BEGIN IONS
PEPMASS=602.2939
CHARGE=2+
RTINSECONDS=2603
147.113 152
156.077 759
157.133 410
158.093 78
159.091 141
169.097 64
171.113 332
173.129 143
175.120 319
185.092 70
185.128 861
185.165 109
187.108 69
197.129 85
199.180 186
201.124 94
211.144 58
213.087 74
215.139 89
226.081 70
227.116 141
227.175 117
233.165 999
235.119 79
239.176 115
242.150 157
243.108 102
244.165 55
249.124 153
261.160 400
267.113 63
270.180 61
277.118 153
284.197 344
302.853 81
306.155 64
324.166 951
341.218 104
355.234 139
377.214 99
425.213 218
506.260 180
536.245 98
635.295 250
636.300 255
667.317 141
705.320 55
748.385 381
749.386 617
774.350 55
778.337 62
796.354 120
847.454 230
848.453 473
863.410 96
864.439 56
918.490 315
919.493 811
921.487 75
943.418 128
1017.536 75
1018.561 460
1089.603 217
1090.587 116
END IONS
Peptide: FLFENQTPAH, probability 99%
Theoretical neutral mass: 1202.5720 Da; Mass error: +1.0 ppm; Matched intensity: 29%; Bond coverage: 7 of 9; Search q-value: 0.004; Species: Homo sapiens; Measured neutral mass: 1202.573 Da; Peptide ends: one end was not made by the enzyme; Order not fixed by the main ion series: F1-L2, N5-Q6
Annotated peaks: 156.077 is y1; 227.116 is y2; 324.166 is y3; 425.213 is y4; 667.317 is y6; 796.354 is y7; 943.418 is y8; 261.160 is b2; 306.155 is y3-H2O; 536.245 is y5-NH3; 778.337 is y7-H2O; 233.165 is a2

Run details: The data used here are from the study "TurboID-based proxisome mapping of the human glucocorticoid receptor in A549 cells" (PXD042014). The sample was prepared from Homo sapiens. Experimental condition: strain: A549; material: cells; extract: streptavidin pull-down of biotinylated proteins. Digestion: trypsin. Acquisition details: instrument Q Exactive HF, fragmentation HCD.